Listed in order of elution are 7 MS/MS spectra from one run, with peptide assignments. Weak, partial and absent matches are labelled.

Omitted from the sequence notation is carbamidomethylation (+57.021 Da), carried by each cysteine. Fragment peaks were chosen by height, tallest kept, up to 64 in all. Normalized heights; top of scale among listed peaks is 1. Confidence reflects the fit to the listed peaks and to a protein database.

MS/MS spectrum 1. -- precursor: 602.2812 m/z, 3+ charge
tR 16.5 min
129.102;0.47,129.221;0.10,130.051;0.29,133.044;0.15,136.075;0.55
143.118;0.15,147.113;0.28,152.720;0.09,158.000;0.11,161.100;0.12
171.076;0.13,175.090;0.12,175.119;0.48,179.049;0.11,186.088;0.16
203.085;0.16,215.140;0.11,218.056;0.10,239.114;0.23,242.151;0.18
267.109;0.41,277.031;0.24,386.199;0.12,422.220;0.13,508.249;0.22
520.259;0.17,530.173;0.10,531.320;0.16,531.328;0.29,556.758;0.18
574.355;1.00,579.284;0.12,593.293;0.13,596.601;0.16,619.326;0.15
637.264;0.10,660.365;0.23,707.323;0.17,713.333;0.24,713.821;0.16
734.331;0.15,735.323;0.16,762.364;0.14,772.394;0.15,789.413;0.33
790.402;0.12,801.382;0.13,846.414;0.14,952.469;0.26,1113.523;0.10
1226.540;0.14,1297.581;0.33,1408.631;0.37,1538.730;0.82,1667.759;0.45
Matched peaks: y1 +R 175.119; y4 +VK(me)D 531.328; y5 +E 660.365; y6 +E 789.413; y7 +Y 952.469; y8^2 +C 556.758; y9 +N 1226.540; y10 +A 1297.581; y11^2 +Q 713.333; y12 +L 1538.730; y13 +E 1667.759; b2 +HE 267.109; b4 +LQ 508.249; b5 +A 579.284; y6-NH3 772.394; y6-H2O^2 386.199; y11-NH3 1408.631; a2 239.114; precursor-NH3^3 596.601; internal AN 186.088; internal LQ 242.151; immonium C(cam) 133.044; immonium Y 136.075
Candidates, best first:
1. HELQANCYEEVK(me)DR, 70%
2. HELQANCYEEVKD(me)R, 15%

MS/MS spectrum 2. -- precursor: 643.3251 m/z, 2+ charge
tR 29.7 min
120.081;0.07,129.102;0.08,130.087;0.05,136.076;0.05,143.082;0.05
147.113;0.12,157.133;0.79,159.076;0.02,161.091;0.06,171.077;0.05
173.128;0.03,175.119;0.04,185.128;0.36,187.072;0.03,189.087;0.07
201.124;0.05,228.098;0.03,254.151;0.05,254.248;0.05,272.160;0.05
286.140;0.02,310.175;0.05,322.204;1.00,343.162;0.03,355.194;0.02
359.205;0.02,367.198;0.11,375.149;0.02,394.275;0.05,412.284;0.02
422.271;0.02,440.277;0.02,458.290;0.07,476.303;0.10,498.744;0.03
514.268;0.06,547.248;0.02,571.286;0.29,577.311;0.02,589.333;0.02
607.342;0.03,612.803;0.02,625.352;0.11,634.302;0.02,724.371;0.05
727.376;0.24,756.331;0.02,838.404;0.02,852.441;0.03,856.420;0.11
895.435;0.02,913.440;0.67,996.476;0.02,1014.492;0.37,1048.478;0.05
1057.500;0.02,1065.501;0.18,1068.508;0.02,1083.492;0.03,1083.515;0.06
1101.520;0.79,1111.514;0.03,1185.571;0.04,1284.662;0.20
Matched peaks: y1 +K 147.113; y2 +Y 310.175; y3 +G 367.198; y4 +F 514.268; y5 +G 571.286; y6 +K(fo) 727.376; y7 +E 856.420; y8 +G 913.440; y9 +T 1014.492; y10 +S 1101.520; b2 +AL 185.128; b3 +S 272.160; y1-H2O 129.102; y1-NH3 130.087; y7-H2O 838.404; y8-H2O 895.435; y9-H2O 996.476; y9-H2O^2 498.744; y10-H2O 1083.515; b3-H2O 254.151; b4-H2O 355.194; a2 157.133; internal TG 159.076; internal ST-CO 161.091; internal ST-H2O 171.077; internal LS-CO 173.128; internal GE 187.072; internal ST 189.087; internal LS 201.124; internal EK(fo) 286.140; internal GEK(fo) 343.162; internal STGE 375.149; immonium F 120.081; immonium Y 136.076
Candidates, best first:
1. ALSTGEK(fo)GFGYK, 90%

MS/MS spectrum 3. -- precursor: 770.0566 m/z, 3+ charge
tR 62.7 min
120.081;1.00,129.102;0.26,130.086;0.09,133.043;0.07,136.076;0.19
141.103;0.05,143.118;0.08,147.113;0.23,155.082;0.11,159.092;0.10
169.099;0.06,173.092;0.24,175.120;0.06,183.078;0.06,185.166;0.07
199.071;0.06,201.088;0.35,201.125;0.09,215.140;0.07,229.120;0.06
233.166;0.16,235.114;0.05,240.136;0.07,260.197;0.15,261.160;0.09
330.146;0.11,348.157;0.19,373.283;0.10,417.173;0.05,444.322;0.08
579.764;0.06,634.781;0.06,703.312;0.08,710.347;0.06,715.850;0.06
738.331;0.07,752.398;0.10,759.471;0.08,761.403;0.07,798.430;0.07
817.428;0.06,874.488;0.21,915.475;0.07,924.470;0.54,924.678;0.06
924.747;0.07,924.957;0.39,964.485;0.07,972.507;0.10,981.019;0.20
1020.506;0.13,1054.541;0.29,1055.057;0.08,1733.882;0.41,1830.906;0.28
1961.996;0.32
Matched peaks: no assignments
Candidates, best first: none found

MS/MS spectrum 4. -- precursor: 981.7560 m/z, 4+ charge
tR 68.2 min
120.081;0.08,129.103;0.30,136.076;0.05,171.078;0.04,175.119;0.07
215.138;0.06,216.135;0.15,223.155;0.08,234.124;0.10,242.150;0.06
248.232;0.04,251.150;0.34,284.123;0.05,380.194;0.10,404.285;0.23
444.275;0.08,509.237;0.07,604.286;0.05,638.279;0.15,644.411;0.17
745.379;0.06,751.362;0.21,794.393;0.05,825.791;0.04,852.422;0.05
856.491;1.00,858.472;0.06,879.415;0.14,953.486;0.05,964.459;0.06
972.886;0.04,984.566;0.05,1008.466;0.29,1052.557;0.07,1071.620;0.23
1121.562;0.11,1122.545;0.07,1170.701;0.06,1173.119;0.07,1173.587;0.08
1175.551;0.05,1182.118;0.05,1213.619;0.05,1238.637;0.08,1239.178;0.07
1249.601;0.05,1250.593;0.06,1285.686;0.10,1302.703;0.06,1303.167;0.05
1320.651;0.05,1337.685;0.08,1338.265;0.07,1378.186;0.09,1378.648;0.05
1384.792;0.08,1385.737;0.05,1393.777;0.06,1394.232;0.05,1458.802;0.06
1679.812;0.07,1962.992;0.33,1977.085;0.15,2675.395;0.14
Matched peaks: y1 +R 175.119; y6 644.411; y8 +PD 856.491; y10 +SK 1071.620; y11 +V 1170.701; y13 +VD 1384.792; y18 1977.085; y21^2 +Q(deam)EQ 1182.118; y22^2 +I 1238.637; y23^2 +Q 1302.703; y24 +A 2675.395; y26^2 +LQ 1458.802; y33^4 953.486; b2 +LH 251.150; b3 +E 380.194; b4 +E 509.237; b5 +E 638.279; b6 +I 751.362; b7 +Q 879.415; b8 +E 1008.466; b9 +L 1121.562; b10 +Q 1249.601; b11 +A 1320.651; y21-H2O^2 1173.119; y21-NH3^2 1173.587; a2 223.155; internal LT 215.138; internal SK 216.135; internal IQ 242.150
Candidates, best first:
1. LHEEEIQELQAQIQ(deam)EQHVQIDVDVSKPDLTAALR, 40%
2. LHEEEIQELQAQIQEQ(deam)HVQIDVDVSKPDLTAALR, 30%
3. LHEEEIQELQAQIQEQHVQ(deam)IDVDVSKPDLTAALR, 20%

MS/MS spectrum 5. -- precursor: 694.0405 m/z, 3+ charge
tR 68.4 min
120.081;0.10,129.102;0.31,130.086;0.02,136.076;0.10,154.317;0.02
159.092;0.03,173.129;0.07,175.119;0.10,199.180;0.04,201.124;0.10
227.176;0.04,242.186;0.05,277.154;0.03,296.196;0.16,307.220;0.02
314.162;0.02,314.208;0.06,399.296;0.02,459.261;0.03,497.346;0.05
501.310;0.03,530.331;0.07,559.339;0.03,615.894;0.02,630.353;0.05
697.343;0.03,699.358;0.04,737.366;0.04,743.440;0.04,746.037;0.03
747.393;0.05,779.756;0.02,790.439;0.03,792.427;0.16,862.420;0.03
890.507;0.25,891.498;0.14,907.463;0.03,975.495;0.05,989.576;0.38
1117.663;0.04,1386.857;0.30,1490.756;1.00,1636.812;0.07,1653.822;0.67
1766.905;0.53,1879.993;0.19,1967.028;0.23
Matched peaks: y1 +R 175.119; y4 +EIL 530.331; y6 +FD 792.427; y13 1490.756; y14 +Y 1653.822; y15 +L 1766.905; y16 +I 1879.993; y17 +S 1967.028; b2 +LS 201.124; b3 +I 314.208; y13-NH3^2 737.366; y14-NH3 1636.812; y17-NH3^2 975.495; b3-H2O 296.196; a2 173.129; internal IL-CO 199.180; internal IL 227.176; internal LY 277.154; immonium F 120.081; immonium Y 136.076
Candidates, best first:
1. LSILYPATTGRN(deam)FDEILR, 98%

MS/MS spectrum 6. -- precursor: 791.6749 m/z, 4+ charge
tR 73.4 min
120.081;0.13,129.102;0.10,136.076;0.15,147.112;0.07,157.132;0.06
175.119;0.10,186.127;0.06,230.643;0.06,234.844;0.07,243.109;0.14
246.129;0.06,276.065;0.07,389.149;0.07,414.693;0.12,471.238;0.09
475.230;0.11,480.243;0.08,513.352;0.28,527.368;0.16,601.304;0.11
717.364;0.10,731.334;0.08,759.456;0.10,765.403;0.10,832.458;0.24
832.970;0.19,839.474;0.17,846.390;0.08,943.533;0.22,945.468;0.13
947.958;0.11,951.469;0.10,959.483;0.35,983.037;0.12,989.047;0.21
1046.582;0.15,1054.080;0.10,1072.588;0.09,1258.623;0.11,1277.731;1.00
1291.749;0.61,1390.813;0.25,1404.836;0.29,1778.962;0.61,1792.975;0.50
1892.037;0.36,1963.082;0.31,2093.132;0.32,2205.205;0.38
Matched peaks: no assignments
Candidates, best first: no peptide assigned

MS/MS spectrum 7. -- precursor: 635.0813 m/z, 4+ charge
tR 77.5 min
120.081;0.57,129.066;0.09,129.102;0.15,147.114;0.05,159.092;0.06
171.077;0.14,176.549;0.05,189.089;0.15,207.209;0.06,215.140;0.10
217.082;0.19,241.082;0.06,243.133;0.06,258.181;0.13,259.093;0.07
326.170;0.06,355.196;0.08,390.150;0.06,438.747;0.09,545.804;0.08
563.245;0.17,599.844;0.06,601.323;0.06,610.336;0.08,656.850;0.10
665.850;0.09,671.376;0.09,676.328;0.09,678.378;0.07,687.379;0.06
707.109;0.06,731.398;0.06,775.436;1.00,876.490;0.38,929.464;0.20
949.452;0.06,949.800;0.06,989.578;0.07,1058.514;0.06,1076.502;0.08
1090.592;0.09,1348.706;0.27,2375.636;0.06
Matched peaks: y1 +K 147.114; y5 678.378; y6 +P 775.436; y7 +T 876.490; y7^2 438.747; y8 +L 989.578; y9^2 +T 545.804; y10^2 +E 610.336; y11 +E 1348.706; y12^2 +L 731.398; b2 +TD 217.082; b6 671.376; b8 +EE 929.464; y1-H2O 129.102; y10-H2O^2 601.323; y11-H2O^2 665.850; b9-H2O 1058.514; a2 189.089; internal TL 215.140; internal EE-H2O 241.082; internal EE 259.093; immonium F 120.081
Candidates, best first:
1. TDVNKIEEFLEETLTPEK(me)YPK, 50%
2. TDVNKIEEFLEETLTPE(me)KYPK, 15%

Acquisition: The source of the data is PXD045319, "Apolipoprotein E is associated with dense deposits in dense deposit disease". The sample was obtained from Homo sapiens. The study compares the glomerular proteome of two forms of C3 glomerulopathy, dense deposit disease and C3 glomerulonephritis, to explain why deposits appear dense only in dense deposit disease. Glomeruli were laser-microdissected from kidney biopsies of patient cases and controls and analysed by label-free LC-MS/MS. Digestion: trypsin.